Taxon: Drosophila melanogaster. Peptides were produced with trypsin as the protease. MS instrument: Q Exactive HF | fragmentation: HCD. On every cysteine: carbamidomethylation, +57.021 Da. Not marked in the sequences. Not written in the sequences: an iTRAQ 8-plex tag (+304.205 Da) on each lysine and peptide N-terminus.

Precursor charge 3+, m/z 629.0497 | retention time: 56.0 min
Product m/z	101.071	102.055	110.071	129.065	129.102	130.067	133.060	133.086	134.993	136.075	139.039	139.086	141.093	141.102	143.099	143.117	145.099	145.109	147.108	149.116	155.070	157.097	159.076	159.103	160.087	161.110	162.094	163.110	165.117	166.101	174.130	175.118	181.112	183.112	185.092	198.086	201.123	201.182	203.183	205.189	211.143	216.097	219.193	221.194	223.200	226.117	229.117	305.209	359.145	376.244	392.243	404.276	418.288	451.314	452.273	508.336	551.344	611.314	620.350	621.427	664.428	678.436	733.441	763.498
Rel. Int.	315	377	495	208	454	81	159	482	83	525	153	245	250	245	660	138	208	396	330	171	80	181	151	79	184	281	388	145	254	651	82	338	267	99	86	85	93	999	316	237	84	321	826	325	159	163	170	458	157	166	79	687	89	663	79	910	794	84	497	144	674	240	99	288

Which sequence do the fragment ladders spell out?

Neutral precursor mass: 1884.127 Da, from m/z 629.0497 at charge 3+.

y ions in order from the C-terminus, measured from water plus a proton (19.018):
y1 451.314: +432.296 = K(+304.21)
y2 508.336: +57.022 = G
y3 621.427: +113.091 = L/I
y4 678.436: +57.009 = G
Going from the last y ion to the whole peptide (MH+): 1206.70 = a gap that this step does not resolve

b series, read from the N-terminus, beginning at a proton (1.007):
b1 404.276: +403.269 = V with the terminal +304.21
b2 551.344: +147.068 = F
b3 664.428: +113.084 = L/I
b4 763.498: +99.070 = V

Joining the ladders at b 763.498 and y 678.436: 444.21 = a gap that this step does not resolve

Putting the steps together: VFLV(444.21 Da)GLGK. This is not a full sequence. Mass does not tell L from I, so L stands for either.

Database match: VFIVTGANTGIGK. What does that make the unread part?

TGANT accounts for the 444.21 gap (calc. 444.197).
Its calculated mass is 1884.129 Da, and the precursor gives 1884.127.

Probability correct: 99%
Interpreted peaks:
y1 451.314
y2 508.336
y3 621.427
y4 678.436
b1 404.276
b2 551.344
b3 664.428
b4 763.498
tag ion 305.209